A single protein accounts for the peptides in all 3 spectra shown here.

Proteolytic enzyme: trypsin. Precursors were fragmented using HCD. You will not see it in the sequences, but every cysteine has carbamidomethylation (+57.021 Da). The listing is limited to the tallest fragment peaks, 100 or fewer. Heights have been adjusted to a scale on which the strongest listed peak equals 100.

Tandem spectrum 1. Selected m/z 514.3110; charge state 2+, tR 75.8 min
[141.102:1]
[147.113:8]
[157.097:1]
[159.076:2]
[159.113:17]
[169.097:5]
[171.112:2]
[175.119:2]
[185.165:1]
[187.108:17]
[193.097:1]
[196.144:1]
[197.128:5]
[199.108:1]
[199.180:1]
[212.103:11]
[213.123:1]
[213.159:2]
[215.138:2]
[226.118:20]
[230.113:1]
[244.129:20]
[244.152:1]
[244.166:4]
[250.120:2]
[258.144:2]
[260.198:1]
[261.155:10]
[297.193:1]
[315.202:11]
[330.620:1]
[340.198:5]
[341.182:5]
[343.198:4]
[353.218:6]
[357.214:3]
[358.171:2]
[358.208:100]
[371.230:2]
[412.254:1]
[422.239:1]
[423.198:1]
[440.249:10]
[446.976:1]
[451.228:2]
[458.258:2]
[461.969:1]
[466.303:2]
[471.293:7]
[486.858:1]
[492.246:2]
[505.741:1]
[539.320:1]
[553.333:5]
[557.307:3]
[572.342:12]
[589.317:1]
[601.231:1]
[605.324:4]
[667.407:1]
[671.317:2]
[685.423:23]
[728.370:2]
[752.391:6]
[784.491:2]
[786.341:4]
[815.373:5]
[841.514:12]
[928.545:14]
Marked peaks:
  147.113 y1
  261.155 y2
  358.208 y3
  471.293 y4
  572.342 y5
  685.423 y6
  784.491 y7
  841.514 y8
  928.545 y9
  187.108 b2
  244.129 b3
  343.198 b4
  340.198 y3-H2O
  341.182 y3-NH3
  667.407 y6-H2O
  412.254 y8-H2O++
  169.097 b2-H2O
  226.118 b3-H2O
  539.320 b6-H2O
  159.113 a2
  315.202 a4
  157.097 internal GV
  185.165 internal VL-CO
  197.128 internal LT-H2O
  212.103 internal PN
  213.159 internal VL
  215.138 internal LT
  357.214 internal SGVL
  371.230 internal GVLT
Proposed peptide: VSGVLTIPNK, probability 99%

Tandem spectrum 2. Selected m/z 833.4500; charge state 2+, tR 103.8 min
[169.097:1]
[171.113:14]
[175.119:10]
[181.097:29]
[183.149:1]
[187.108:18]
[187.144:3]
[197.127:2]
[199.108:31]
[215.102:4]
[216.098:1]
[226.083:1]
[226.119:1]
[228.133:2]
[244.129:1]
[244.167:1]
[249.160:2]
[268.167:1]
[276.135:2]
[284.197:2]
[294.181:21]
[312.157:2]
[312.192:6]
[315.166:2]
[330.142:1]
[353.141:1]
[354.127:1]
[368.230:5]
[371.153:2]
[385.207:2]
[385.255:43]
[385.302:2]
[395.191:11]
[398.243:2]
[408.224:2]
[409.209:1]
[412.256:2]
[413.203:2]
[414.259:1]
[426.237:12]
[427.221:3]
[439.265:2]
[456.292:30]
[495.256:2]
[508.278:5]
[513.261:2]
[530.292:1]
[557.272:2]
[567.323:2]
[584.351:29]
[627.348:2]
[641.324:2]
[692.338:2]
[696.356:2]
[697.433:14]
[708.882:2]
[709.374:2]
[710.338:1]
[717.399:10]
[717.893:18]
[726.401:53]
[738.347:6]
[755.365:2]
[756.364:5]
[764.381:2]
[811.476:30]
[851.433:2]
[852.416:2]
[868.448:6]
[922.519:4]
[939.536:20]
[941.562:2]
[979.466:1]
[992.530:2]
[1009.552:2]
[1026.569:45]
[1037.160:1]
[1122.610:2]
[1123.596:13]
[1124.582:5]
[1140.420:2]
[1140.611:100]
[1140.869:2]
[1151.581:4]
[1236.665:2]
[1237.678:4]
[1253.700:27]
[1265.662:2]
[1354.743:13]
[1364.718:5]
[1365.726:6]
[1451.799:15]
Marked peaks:
  175.119 y1
  385.255 y3
  456.292 y4
  584.351 y5
  697.433 y6
  811.476 y7
  939.536 y8
  1026.569 y9
  1140.611 y10
  1253.700 y11
  627.348 y11++
  1354.743 y12
  1451.799 y13
  726.401 y13++
  215.102 b2
  312.157 b3
  413.203 b4
  368.230 y3-NH3
  439.265 y4-NH3
  567.323 y5-NH3
  1122.610 y10-H2O
  1236.665 y11-NH3
  717.399 y13-H2O++
  717.893 y13-NH3++
  395.191 b4-H2O
  508.278 b5-H2O
  710.338 b7-NH3
  187.108 a2
  385.207 a4
  169.097 internal AP
  171.113 internal PT-CO
  181.097 internal PT-H2O
  197.127 internal VP
  199.108 internal PT
  216.098 internal SQ
  228.133 internal IN
  294.181 internal PTI-H2O
  312.192 internal PTI
  315.166 internal INS
  330.142 internal NSQ
  426.237 internal PTIN
  641.324 internal PTINSQ
Proposed peptide: DVPTINSQNIQAPLR, probability 99%

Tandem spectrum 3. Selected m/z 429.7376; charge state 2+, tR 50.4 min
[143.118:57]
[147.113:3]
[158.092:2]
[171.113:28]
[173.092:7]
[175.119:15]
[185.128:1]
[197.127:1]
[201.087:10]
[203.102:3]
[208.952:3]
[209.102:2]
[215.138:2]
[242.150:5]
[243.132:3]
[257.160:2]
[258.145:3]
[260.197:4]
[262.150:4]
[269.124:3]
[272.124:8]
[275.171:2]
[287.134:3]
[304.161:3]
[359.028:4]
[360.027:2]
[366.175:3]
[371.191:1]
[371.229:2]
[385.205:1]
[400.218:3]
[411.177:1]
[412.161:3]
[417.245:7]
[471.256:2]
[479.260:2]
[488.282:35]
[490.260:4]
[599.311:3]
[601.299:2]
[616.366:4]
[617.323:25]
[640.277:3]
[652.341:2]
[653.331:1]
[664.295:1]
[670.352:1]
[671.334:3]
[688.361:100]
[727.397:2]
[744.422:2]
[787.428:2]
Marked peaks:
  175.119 y1
  304.161 y2
  417.245 y3
  488.282 y4
  617.323 y5
  688.361 y6
  787.428 y7
  171.113 b2
  242.150 b3
  371.191 b4
  158.092 y1-NH3
  287.134 y2-NH3
  400.218 y3-NH3
  471.256 y4-NH3
  599.311 y5-H2O
  670.352 y6-H2O
  671.334 y6-NH3
  143.118 a2
  173.092 internal AE-CO
  185.128 internal AL
  201.087 internal AE
  215.138 internal LE-CO
  243.132 internal LE
  272.124 internal AEA
  385.205 internal AEAL
Proposed peptide: AVAEALER, probability 99%

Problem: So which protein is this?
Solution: Lipoprotein (B9G79_11555, A0A1Z3N9P6, Bdellovibrio bacteriovorus).

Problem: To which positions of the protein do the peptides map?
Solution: DVPTINSQNIQAPLR (28-42), AVAEALER (75-82), VSGVLTIPNK (114-123).

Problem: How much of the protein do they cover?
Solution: Sequence coverage is 19% (33 of 173 residues).